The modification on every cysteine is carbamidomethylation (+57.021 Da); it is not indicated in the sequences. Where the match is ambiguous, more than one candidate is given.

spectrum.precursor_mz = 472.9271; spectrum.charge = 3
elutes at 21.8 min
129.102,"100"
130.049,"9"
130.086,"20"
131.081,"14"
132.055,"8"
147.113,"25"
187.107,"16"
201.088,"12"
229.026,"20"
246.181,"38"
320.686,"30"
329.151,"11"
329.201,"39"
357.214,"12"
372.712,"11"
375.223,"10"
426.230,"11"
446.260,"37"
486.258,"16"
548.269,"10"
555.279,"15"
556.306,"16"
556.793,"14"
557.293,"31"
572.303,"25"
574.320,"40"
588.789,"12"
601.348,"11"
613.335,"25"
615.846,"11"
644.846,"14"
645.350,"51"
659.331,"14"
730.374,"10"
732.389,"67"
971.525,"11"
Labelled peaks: 129.10 y(1)-H2O; 130.09 y(1)-NH3; 147.11 y(1); 201.09 int AE; 246.18 y(2); 357.21 y(3)-H2O; 375.22 y(3); 426.23 b(4)-NH3; 446.26 y(4); 486.26 b(9)++; 555.28 b(5)-NH3; 556.31 y(5)-H2O; 557.29 y(5)-NH3; 572.30 b(5); 574.32 y(5); 644.85 y(12)++; 645.35 y(6); 732.39 y(7); 971.53 b(9)
What it could be: {"KAKDELSAQAEVK": "confident, 99%"}
Modifications: none | Molecular formula: C60H105N17O22 | Monoisotopic mass: 1415.7620 Da | Error: -1.8 ppm | Backbone bonds with an ion: 9 of 12 | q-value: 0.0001 | From protein: Spectrin beta chain, non-erythrocytic 2 (SPTBN2, O15020) | Residues: 1616-1628 | Observed mass: 1415.759 Da | Residues the ladder does not order: A2-E5

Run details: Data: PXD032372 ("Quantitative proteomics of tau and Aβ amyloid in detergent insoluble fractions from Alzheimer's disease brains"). Organism of origin: Homo sapiens. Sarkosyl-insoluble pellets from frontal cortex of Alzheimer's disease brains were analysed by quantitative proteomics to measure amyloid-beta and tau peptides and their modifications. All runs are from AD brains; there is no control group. Experimental condition: material: frontal cortex; clinical group: Alzheimer's disease. The digest was prepared with Lys-N. Instrument used: Orbitrap Eclipse. Fragmentation used: HCD.